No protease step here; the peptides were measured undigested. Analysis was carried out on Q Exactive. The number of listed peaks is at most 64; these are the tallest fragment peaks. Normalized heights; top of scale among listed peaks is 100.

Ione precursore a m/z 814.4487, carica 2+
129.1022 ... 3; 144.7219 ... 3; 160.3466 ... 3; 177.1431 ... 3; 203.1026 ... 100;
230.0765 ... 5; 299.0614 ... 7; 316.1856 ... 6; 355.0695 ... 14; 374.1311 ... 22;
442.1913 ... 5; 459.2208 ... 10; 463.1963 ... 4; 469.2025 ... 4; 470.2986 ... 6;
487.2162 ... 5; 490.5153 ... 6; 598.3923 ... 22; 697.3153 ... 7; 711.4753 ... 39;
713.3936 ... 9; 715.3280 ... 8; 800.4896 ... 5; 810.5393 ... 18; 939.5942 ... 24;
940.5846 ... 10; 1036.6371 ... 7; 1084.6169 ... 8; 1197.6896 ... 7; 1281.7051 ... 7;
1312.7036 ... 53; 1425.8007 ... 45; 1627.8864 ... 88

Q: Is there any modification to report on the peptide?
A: No reportable modification.

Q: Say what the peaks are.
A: 203.10 y2; 316.19 y3; 800.49 y7; 374.13 b4; 487.22 b5; 715.33 b7; 1084.62 b10; 1197.69 b11; 1312.70 b12; 1425.80 b13; 713.39 b13^2; 469.20 b5-H2O; 697.32 b7-H2O; 459.22 a5; 1627.89 prec; 230.08 int(ND); 470.30 int(EVLK)

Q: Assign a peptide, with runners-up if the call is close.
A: GSNDIEVLKKIDIPS (prob. 99%)